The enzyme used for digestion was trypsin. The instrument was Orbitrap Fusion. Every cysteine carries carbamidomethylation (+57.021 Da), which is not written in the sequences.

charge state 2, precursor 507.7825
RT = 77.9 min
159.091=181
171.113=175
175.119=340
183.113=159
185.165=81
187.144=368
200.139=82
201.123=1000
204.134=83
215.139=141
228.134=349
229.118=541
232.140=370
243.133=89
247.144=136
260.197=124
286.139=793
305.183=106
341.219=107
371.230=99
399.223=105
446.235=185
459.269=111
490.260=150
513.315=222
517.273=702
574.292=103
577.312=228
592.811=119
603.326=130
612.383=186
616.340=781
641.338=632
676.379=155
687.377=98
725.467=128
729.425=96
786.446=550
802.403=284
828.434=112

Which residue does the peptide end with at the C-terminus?
G, glycine.

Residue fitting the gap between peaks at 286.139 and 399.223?
Observed difference: 113.084. Matching residue: leucine or isoleucine (L/I). Residue mass: 113.084.

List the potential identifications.
DLGLVAVDRG (firm)

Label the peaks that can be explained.
int. LG (171.113), a2+ (201.123), b2+ (229.118), y2+ (232.140), b3+ (286.139), int. GLVA (341.219), a4+ (371.230), b4+ (399.223), y4+ (446.235), y5+ (517.273), y6+ (616.340), y7+ (729.425), y8+ (786.446)

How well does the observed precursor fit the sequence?
The m/z should be 507.7826 in theory, so the error is -0.1 ppm.

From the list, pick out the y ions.
y2, y4, y5, y6, y7 and y8.

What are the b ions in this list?
b2, b3 and b4.